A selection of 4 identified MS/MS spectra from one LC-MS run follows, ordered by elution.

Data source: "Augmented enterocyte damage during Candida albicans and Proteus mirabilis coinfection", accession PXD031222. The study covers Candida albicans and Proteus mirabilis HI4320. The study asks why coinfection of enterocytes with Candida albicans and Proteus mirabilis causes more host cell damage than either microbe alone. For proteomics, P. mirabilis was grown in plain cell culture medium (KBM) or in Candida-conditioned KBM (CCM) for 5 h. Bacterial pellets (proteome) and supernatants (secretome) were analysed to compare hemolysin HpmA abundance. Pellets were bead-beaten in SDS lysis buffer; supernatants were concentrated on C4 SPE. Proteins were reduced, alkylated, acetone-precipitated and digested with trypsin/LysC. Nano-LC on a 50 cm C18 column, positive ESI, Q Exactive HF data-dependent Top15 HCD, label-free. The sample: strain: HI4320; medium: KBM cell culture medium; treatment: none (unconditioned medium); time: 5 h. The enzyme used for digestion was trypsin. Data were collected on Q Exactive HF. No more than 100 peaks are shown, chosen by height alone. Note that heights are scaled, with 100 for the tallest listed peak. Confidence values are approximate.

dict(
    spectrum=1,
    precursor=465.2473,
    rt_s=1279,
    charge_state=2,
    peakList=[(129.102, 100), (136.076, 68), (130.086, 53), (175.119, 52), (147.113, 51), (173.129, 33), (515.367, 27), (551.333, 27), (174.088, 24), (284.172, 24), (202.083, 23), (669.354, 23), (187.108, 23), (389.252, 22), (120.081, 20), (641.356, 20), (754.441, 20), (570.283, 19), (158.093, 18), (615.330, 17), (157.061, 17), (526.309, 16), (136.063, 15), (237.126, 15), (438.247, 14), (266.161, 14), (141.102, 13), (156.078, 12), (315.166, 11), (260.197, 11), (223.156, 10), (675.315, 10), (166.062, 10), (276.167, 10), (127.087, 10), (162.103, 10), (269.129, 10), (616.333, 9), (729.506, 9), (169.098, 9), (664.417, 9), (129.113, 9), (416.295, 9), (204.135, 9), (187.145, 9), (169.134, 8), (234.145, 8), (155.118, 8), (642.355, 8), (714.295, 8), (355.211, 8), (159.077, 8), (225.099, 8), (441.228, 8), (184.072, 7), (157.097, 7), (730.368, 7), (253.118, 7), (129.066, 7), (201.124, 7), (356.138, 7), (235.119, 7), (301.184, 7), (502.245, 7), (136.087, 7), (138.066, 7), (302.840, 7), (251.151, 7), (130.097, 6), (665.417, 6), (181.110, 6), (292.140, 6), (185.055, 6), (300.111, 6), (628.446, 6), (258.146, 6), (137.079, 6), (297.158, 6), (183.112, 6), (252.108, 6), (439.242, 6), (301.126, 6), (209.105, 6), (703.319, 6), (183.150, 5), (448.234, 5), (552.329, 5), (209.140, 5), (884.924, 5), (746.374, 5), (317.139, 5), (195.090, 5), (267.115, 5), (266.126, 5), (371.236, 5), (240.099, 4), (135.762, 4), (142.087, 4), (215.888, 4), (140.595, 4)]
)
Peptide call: NSLLM[Oxidation]AHK
Match probability: 99%
Alternative assignments: none
Modified residues: oxidation on M5
Precursor error: +0.0 ppm
Measured neutral mass: 928.480 Da
Labelled peaks:
129.10 y1-H2O
130.09 y1-NH3
147.11 y1
174.09 a2
184.07 b2-H2O
185.06 b2-NH3
202.08 b2
266.16 y2-H2O
284.17 y2
297.16 b3-H2O
315.17 b3
355.21 y3
438.25 y4-CH4SO
502.25 y4
551.33 y5-CH4SO
615.33 y5
616.33 y5 M+1
664.42 y6-CH4SO
665.42 y6-CH4SO M+1

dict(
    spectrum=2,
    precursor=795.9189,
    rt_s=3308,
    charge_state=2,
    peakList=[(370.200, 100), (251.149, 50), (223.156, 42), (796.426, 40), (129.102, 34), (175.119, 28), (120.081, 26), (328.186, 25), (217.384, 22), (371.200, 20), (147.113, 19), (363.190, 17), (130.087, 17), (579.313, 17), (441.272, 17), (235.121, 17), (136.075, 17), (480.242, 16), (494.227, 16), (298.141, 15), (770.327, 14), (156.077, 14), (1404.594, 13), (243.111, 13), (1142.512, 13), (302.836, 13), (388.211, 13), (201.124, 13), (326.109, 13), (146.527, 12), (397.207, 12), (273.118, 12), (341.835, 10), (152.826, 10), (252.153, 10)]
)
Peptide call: HLHPEAVTVIMSEK
Match probability: 90%
Alternative assignments: none
Modified residues: none
Precursor error: -0.2 ppm
Measured neutral mass: 1589.823 Da
Labelled peaks:
129.10 y1-H2O
130.09 y1-NH3
147.11 y1
201.12 internal VT
223.16 a2
235.12 internal HP
251.15 b2
252.15 b2 M+1
298.14 internal PEA
363.19 y3
370.20 b3-H2O
371.20 b3-H2O M+1
388.21 b3
397.21 internal PEAV
494.23 y4

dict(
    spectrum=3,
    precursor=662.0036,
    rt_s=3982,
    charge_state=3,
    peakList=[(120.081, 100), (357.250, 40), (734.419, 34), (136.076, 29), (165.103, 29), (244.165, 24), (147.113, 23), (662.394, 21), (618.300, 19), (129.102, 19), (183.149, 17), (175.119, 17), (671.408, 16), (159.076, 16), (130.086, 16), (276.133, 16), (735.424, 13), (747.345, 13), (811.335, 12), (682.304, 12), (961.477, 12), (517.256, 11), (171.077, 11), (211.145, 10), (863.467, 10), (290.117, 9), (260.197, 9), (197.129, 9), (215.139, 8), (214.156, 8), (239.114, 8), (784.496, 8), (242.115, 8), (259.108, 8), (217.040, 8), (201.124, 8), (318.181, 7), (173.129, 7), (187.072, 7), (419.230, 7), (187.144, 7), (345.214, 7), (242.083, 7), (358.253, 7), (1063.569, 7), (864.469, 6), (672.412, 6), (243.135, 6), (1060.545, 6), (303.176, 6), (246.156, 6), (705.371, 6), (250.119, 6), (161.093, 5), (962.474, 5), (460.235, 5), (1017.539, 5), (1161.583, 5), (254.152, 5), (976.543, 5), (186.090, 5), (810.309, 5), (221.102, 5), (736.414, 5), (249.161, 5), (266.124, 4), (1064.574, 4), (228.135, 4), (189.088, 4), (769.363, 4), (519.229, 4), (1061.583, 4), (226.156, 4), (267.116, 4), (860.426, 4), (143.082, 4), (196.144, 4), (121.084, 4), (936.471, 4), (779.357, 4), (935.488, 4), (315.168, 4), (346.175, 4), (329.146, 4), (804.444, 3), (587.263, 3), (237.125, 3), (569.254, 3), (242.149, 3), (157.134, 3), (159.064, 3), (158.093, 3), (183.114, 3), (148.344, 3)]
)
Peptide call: DAM[Oxidation]THTHINYIGSGLPLK
Match probability: 99%
Alternative assignments: none
Modified residues: oxidation on M3
Precursor error: +0.3 ppm
Measured neutral mass: 1982.989 Da
Labelled peaks:
129.10 y1-H2O
130.09 y1-NH3
136.08 imm(Y)
147.11 y1
159.08 a2
187.07 b2
260.20 y2
315.17 internal IGSG
357.25 y3
358.25 y3 M+1
519.23 b9^2
671.41 y7
672.41 y7 M+1
784.50 y8
810.31 b7
1061.58 y10

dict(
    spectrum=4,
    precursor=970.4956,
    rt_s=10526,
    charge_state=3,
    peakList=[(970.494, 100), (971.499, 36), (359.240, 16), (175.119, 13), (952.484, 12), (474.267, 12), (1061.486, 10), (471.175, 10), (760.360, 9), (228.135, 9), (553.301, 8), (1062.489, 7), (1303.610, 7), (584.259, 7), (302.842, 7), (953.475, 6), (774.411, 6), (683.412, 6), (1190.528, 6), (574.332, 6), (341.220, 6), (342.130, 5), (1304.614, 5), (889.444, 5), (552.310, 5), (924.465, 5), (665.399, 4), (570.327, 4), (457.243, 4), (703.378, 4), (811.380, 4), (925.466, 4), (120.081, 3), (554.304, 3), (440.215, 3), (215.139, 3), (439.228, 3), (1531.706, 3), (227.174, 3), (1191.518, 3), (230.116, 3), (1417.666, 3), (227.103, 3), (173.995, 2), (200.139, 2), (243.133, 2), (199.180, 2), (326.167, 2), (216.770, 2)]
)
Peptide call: QTINLIPEDELLNILEGDDAETNALR
Match probability: 99%
Alternative assignments: none
Modified residues: none
Precursor error: -0.5 ppm
Measured neutral mass: 2908.465 Da
Labelled peaks:
175.12 y1
199.18 internal LI-CO
200.14 internal IN-CO
215.14 internal TI
227.10 internal PE
227.17 internal LI
228.14 internal IN
230.12 b2
243.13 internal EL
326.17 b3-NH3
341.22 internal INL
342.13 internal PED
359.24 y3
439.23 b4-H2O
440.22 b4-NH3
457.24 b4
471.18 internal PEDE
552.31 b5-H2O
553.30 b5-NH3
554.30 b5-NH3 M+1
570.33 b5
574.33 y5
584.26 internal PEDEL
665.40 b6-H2O
683.41 b6
703.38 y6
774.41 y7
889.44 y8
970.49 precursor^3
1061.49 y10
1062.49 y10 M+1
1190.53 y11
1303.61 y12
1304.61 y12 M+1